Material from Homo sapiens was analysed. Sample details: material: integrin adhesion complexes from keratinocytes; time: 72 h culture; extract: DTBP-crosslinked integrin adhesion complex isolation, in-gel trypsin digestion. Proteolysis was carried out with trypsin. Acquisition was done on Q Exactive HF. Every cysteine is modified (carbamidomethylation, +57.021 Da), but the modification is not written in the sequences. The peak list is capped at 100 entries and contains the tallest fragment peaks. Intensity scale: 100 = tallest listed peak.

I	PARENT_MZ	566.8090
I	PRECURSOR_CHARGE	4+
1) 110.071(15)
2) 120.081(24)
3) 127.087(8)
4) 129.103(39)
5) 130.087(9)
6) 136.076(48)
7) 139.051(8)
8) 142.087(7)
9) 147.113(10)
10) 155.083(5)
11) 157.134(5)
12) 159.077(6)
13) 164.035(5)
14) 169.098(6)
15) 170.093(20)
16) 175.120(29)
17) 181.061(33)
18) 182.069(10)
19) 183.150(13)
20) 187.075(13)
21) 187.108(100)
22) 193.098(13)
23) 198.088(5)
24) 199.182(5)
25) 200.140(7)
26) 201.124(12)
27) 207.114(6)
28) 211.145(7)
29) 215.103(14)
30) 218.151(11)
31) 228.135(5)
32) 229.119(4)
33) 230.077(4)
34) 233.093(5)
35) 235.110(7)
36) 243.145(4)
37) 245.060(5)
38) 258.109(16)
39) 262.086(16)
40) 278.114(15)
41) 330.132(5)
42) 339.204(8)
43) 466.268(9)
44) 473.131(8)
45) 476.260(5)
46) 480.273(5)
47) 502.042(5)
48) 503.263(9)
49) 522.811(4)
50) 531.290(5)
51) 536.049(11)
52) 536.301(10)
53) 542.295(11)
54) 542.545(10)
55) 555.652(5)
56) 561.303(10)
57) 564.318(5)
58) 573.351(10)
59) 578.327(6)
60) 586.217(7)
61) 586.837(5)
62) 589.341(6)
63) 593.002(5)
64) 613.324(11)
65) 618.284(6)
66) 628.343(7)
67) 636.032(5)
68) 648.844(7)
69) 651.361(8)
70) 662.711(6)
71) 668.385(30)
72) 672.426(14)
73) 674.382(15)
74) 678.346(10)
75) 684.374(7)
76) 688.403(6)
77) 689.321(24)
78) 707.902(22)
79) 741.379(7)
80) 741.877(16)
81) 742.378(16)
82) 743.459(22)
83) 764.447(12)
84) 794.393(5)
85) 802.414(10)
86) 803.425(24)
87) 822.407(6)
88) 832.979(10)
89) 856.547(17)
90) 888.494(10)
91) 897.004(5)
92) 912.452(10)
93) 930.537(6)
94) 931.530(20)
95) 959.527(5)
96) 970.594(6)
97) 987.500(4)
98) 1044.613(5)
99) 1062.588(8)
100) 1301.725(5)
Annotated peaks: y1 (175.120); y4 (561.303); y5 (674.382); y6 (803.425); y7 (931.530); y7++ (466.268); y8 (1044.613); y8++ (522.811); y9++ (586.837); y10 (1301.725); y10++ (651.361); y11++ (707.902); y12++ (764.447); y13++ (832.979); y13+++ (555.652); y14++ (897.004); y15+++ (636.032); y16+++ (668.385); b2 (262.086); y9-NH3++ (578.327); y14-NH3++ (888.494); b2-CH4SO (198.088); b2-NH3 (245.060); int(PLQ) (339.204); H immonium (110.071)
Interpretation: NM[Oxidation]PLQHLLEQIKELEKER
Reliability: 99%
Theoretical neutral mass: 2263.1995 Da
Precursor error: +3.3 ppm
Bonds covered: 14 of 17
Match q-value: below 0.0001
Organism: Homo sapiens
Neutral mass: 2263.207 Da
Residues the ladder does not order: N1-M2, E15-E17